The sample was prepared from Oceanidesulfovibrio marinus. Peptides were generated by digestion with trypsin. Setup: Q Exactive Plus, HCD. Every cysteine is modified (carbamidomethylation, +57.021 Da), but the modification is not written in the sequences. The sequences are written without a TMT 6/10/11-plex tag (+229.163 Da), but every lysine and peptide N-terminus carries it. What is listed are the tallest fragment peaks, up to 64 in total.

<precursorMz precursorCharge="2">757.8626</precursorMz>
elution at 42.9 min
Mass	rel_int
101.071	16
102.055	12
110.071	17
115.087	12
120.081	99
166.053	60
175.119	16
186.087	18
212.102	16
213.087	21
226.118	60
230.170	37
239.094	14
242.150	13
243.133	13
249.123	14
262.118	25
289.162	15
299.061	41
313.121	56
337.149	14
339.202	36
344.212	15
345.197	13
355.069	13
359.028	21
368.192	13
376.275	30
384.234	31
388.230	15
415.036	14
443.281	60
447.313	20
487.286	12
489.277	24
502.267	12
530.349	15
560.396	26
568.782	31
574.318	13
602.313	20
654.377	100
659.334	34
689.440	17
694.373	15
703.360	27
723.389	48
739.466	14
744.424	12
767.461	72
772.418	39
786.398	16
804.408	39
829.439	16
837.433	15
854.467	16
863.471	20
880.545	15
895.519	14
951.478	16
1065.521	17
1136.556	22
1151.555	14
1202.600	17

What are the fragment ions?
- y1, 166.053
- y2, 313.121
- b1, 345.197
- b3, 602.313
- b4, 659.334
- b5, 772.418
- b6, 829.439
- b10, 1202.600
- y1-CH4SO, 102.055
- y2-CH4SO, 249.123
- a3, 574.318
- a5, 744.424
- int AGI, 242.150
- imm. F, 120.081
- intact tag, 230.170

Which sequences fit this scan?
DWAGIGGTTNFM[Oxidation] (0.99)

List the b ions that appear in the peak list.
b1, b3, b4, b5, b6 and b10.

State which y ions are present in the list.
y1 and y2.